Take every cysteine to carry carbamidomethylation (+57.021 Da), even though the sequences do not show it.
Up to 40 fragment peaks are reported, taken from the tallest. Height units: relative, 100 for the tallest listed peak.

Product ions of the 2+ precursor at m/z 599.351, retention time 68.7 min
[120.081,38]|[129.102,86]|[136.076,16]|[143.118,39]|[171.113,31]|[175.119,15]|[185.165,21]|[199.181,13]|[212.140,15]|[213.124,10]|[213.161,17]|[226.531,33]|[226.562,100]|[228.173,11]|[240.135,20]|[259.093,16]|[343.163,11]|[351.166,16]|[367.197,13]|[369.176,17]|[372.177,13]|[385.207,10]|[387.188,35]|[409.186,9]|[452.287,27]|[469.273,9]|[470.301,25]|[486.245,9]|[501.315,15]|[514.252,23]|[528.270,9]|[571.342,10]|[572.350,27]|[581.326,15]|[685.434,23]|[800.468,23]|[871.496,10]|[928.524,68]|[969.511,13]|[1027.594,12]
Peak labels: {"y1": 175.119, "y5": 501.315, "y6": 572.350, "y7": 685.434, "y8": 800.468, "y9": 871.496, "y10": 928.524, "y11": 1027.594, "b2": 171.113, "a2": 143.118, "int VGAD": 343.163}
Match: GIVGADLAAIAAR
Est. probability: 99%
Chemical formula: C52H92N16O16 | Backbone bonds with an ion: 8 of 12 | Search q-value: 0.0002

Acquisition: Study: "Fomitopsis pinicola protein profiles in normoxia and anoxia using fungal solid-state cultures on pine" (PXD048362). Organism(s): Fomitopsis pinicola. The protein sample was treated with trypsin for digestion. What were the spectra measured on? Orbitrap Exploris 480.